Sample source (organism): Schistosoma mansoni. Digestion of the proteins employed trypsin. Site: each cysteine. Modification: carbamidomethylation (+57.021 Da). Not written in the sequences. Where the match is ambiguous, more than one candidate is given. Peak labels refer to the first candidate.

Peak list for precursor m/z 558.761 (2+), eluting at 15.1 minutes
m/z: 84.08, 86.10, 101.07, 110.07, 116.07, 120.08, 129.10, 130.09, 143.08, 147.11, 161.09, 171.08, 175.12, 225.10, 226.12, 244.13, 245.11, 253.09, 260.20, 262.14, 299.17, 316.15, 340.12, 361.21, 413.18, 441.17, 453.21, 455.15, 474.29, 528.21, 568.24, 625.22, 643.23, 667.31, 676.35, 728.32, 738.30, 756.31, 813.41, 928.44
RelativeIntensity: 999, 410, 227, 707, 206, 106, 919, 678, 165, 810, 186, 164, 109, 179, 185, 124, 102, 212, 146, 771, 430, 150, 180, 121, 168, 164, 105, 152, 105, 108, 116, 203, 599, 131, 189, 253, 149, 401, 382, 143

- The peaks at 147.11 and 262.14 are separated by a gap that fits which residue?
  Taking the difference yields 115.03, in agreement with aspartate (D), residue mass 115.03.

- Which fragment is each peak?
  84.08	imm. K-NH3
86.10	imm. L/I
110.07	imm. H
129.10	y1-H2O+
130.09	y1-NH3+
147.11	y1+
161.09	a2+
171.08	b2-H2O+
225.10	internal-HS
244.13	y2-H2O+
245.11	y2-NH3+
253.09	internal-DH
262.14	y2+
316.15	internal-SDL
340.12	internal-DHS
361.21	y3+
413.18	a4+
441.17	b4+
453.21	internal-HSDL
455.15	internal-DHSD
474.29	y4+
528.21	b5+
625.22	b6-H2O+
643.23	b6+
676.35	y6+
728.32	a7+
738.30	b7-H2O+
756.31	b7+
813.41	y7+
928.44	y8+

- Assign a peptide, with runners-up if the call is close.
  STDHSDLVDK
Assignment confidence: almost certain